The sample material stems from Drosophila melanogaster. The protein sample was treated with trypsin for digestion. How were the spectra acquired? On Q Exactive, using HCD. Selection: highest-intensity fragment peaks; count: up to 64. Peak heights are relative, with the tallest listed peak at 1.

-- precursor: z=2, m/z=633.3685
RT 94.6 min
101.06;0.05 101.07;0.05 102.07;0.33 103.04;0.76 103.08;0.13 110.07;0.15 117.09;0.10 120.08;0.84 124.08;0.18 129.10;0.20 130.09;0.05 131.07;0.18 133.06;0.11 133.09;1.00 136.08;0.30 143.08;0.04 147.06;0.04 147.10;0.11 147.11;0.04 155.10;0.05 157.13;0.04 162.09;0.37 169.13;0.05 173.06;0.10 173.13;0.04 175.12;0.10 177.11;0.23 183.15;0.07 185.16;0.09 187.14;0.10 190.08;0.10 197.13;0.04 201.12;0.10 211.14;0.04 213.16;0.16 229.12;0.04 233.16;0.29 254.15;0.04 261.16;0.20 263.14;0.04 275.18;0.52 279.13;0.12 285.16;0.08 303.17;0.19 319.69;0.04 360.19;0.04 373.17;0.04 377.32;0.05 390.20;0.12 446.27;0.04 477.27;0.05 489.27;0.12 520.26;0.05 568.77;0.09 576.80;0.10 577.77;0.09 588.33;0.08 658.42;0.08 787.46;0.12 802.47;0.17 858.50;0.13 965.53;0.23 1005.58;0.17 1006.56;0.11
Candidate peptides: {"LFFAEVLSALR": 0.99}
Mods: none | Formula: C61H96N14O15 | Monoisotopic mass: 1264.7180 Da | Bond coverage: 6 of 10 | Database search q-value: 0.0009 | Measured neutral mass: 1264.722 Da | Order taken from the database: L1-F2, V6-L7, S8-L10
Assigned peaks:
  120.08 Imm-F
  175.12 y1
  233.16 a2
  261.16 b2
  446.27 y4
  658.42 y6
  787.46 y7
  858.50 y8
  1005.58 y9